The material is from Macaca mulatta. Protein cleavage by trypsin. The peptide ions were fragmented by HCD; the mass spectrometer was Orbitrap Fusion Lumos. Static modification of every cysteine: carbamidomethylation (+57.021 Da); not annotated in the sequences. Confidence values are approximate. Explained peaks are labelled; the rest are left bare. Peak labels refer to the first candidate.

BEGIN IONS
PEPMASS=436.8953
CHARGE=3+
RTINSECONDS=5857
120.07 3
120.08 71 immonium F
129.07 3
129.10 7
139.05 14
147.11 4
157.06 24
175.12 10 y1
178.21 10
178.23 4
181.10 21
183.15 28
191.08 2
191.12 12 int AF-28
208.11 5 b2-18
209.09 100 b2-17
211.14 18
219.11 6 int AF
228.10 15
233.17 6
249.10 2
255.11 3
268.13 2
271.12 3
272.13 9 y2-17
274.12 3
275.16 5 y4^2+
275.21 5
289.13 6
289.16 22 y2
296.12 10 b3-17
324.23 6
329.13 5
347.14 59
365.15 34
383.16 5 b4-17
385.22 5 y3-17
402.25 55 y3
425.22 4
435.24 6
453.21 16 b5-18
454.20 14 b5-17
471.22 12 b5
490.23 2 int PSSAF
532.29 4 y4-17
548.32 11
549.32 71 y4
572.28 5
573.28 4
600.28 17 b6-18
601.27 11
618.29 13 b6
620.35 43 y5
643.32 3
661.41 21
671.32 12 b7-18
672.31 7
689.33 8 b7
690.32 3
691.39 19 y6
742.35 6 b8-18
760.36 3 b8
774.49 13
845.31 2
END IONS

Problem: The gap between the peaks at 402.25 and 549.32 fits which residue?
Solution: The observed gap, 147.07, agrees with the residue mass of phenylalanine (F), 147.07.

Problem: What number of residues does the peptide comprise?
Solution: Number of residues: 12.

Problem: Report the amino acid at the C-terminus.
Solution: Arginine, symbol R.

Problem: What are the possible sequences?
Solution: QPSSAFAAFLNR
Reliability: 99%
Also possible: none found

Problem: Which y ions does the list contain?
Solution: y1, y2, y3, y4, y5 and y6.